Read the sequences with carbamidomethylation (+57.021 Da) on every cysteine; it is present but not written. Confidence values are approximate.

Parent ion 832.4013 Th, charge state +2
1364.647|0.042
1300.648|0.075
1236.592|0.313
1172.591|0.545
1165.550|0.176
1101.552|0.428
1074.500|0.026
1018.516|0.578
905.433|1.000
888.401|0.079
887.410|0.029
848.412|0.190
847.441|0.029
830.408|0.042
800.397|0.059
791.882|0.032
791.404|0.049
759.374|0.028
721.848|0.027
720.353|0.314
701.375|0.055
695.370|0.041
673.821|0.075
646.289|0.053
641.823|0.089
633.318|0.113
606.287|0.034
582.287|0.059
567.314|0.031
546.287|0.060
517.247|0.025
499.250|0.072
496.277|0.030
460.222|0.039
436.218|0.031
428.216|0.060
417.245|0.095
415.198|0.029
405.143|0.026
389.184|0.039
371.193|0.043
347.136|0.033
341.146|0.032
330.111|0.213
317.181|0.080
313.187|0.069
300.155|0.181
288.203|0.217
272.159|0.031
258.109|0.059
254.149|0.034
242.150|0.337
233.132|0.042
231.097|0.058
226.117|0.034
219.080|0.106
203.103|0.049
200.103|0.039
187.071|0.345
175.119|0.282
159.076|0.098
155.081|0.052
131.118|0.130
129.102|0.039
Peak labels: 175.119 is y1 +R | 288.203 is y2 +L | 417.245 is y3 +E | 546.287 is y4 +E | 633.318 is y5 +S | 720.353 is y6 +S | 848.412 is y7 +Q | 905.433 is y8 +G | 1018.516 is y9 +L | 1165.550 is y10 +M(+15.99) | 1236.592 is y11 +A | 1364.647 is y12 +Q | 187.071 is b2 +GE | 300.155 is b3 +L | 428.216 is b4 +Q | 499.250 is b5 +A | 646.289 is b6 +M(+15.99) | 759.374 is b7 +L | 830.408 is y7-H2O | 888.401 is y8-NH3 | 1101.552 is y10-CH4SO | 1172.591 is y11-CH4SO | 1300.648 is y12-CH4SO | 673.821 is y12-H2O^2+ | 582.287 is b6-CH4SO | 695.370 is b7-CH4SO | 159.076 is a2 | 272.159 is a3 | 800.397 is precursor-CH4SO^2+ | 200.103 is int QA | 219.080 is int AM(+15.99) | 242.150 is int LQ | 313.187 is int LQA | 347.136 is int QAM(+15.99) | 371.193 is int ELQ | 389.184 is int AM(+15.99)LG | 460.222 is int LQAM(+15.99)
Leading candidate: GELQAM(+15.99)LGQSSEELR (confidence 99%)
Mods: oxidation on M6
Error: -0.2 ppm
Intensity explained: 82%
Residues the ladder does not order: G1-E2

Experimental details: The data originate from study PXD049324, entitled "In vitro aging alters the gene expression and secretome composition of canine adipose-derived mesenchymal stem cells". The specimen is from Canis lupus familiaris. Proteolytic enzyme: trypsin. Source instrument: Q Exactive Plus.